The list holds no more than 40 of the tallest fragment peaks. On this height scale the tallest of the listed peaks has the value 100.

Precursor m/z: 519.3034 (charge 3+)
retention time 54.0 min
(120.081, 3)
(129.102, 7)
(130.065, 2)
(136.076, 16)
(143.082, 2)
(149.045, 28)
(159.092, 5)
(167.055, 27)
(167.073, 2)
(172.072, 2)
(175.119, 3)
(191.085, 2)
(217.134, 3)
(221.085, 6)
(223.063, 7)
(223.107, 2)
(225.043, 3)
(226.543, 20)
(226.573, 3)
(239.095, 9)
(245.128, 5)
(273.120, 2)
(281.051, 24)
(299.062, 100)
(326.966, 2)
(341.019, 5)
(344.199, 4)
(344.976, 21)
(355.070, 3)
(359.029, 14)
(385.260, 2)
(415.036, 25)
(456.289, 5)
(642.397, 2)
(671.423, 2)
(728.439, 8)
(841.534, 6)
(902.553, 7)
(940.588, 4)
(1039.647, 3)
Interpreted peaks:
F immonium 120.081
b2 172.072
y1 175.119
a3 245.128
b3 273.120
y3 385.260
y12++ 642.397
y6 671.423
y7 728.439
y8 841.534
y9 940.588
y10 1039.647
First choice: NGTPFVVLGTGKPLR (90%)
Theoretical neutral mass: 1554.8882 Da; Mass error: +0.1 ppm; Explained intensity: 10%; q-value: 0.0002; Protein: GDP-L-fucose synthase (FOMPIDRAFT_1122425, S8E779); Location: 203-217; Neutral mass: 1554.888 Da

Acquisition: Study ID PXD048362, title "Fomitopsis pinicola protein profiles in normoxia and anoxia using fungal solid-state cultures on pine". The biological source of the sample is Fomitopsis pinicola. The proteins underwent trypsin digestion. Tandem mass spectra were obtained on Orbitrap Exploris 480.